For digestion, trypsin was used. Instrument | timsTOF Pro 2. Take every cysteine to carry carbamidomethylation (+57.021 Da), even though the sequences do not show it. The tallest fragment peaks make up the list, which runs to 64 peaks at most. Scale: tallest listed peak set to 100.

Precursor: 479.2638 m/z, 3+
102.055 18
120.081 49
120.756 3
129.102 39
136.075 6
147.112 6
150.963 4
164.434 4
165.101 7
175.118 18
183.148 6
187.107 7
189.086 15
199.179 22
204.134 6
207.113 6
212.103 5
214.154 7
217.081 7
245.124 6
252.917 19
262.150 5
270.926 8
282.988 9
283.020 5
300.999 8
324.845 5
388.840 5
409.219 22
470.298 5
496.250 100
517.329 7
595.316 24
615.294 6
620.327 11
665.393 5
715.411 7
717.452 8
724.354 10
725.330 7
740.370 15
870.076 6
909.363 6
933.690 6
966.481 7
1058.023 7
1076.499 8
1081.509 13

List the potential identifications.
IIKDIEEVSFSR [very strong, 99%]

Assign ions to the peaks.
175.118 (y1) | 262.150 (y2) | 409.219 (y3) | 496.250 (y4) | 595.316 (y5) | 724.354 (y6) | 966.481 (y8) | 1081.509 (y9) | 470.298 (b4) | 245.124 (y2-NH3) | 199.179 (a2) | 187.107 (internal VS) | 102.055 (Imm-E) | 120.081 (Imm-F)

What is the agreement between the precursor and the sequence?
The calculated value is m/z 479.2646, and the resulting error is -1.6 ppm.

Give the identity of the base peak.
What appears at m/z 496.250 is y4, namely the last 4 residues (SFSR), charge 1+.

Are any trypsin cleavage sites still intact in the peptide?
No cut occurred after K3, so the count is 1.

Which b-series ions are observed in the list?
b4.